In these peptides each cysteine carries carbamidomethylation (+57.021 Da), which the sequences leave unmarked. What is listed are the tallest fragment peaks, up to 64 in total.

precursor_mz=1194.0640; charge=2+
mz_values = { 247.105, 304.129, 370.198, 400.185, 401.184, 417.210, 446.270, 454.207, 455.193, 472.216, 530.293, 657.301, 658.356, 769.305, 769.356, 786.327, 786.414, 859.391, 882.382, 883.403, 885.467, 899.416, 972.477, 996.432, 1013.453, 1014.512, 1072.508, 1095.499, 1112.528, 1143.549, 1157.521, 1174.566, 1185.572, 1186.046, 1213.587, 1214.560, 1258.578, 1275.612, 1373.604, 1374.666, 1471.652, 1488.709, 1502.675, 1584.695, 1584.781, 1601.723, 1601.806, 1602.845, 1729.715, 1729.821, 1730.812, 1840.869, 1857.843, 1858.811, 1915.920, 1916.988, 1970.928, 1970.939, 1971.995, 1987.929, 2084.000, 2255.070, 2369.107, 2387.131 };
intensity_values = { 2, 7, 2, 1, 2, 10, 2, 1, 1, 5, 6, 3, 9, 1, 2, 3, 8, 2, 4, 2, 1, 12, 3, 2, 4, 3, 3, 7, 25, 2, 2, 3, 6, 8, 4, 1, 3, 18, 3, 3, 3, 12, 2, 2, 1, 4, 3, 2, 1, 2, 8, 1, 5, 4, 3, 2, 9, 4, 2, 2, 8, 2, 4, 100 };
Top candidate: GQNTAGQEINVTCEVQQLLGNN
Confidence: 99%
Chemical formula: C96H159N31O38S; Precursor error: -2.0 ppm; Matched intensity: 86%; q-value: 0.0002; Neutral mass: 2386.113 Da; Termini: one end was not made by the enzyme; Order not fixed by the main ion series: G1-T4, G6-Q7
Assignments: y2 = 247.105, y3 = 304.129, y4 = 417.210, y5 = 530.293, y6 = 658.356, y7 = 786.414, y8 = 885.467, y9 = 1014.512, y10 = 1174.566, y11 = 1275.612, y12 = 1374.666, y13 = 1488.709, y14 = 1601.806, y15 = 1730.812, y17 = 1915.920, b4 = 401.184, b5 = 472.216, b7 = 657.301, b8 = 786.327, b9 = 899.416, b10 = 1013.453, b11 = 1112.528, b12 = 1213.587, b13 = 1373.604, b14 = 1502.675, b15 = 1601.723, b17 = 1857.843, b18 = 1970.928, b19 = 2084.000, b21 = 2255.070, y4-NH3 = 400.185, y10-NH3 = 1157.521, y11-NH3 = 1258.578, y14-NH3 = 1584.781, y16-H2O = 1840.869, b5-H2O = 454.207, b5-NH3 = 455.193, b8-NH3 = 769.305, b9-NH3 = 882.382, b10-NH3 = 996.432, b11-NH3 = 1095.499, b15-NH3 = 1584.695, precursor-NH3++ = 1185.572, precursor = 2387.131

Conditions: Proteolytic enzyme: trypsin. Mass spectrometer: TripleTOF 5600.